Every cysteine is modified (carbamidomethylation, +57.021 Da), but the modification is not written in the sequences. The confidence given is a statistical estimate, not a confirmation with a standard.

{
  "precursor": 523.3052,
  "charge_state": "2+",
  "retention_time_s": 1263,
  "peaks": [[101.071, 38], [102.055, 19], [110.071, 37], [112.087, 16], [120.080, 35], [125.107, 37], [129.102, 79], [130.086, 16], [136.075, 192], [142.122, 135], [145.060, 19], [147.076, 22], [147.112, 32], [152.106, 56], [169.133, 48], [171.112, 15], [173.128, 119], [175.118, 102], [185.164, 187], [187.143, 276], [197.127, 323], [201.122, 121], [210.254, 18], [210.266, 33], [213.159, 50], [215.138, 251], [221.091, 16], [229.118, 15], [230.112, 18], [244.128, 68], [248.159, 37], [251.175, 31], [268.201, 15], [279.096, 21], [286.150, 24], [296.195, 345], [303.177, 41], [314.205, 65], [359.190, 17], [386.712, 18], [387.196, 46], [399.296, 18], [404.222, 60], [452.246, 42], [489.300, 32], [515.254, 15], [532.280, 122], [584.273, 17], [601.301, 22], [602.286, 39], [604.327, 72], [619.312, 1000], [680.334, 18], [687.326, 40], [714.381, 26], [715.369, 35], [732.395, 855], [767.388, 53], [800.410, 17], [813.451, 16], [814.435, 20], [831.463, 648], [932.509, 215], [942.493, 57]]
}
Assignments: 101.071: immonium Q | 112.087: immonium R-NH3 | 173.128: internal-TV-CO | 175.118: y1 | 185.164: internal-VI-CO | 187.143: a2 | 197.127: b2-H2O | 201.122: internal-TV | 213.159: internal-VI | 215.138: b2 | 230.112: internal-QT | 286.150: y2-NH3 | 296.195: b3-H2O | 303.177: y2 | 314.205: b3 | 387.196: y3-NH3 | 404.222: y3 | 515.254: y4-NH3 | 532.280: y4 | 601.301: y5-H2O | 602.286: y5-NH3 | 619.312: y5 | 714.381: y6-H2O | 715.369: y6-NH3 | 732.395: y6 | 813.451: y7-H2O | 814.435: y7-NH3 | 831.463: y7 | 932.509: y8
Proposed peptide: LTVISQTQR
Probability: 99%
Not ruled out: nothing close
PTMs: none
Mass error: +3.0 ppm
Intensity explained: 79%
Cleavage: one end was not made by the enzyme

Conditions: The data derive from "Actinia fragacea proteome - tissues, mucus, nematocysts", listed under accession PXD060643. The biological source of the sample is Actinia fragacea. Recorded for this sample: extract: SDT buffer protein extract, trypsin digest. Proteolysis: trypsin. The peptides were measured on Q Exactive HF.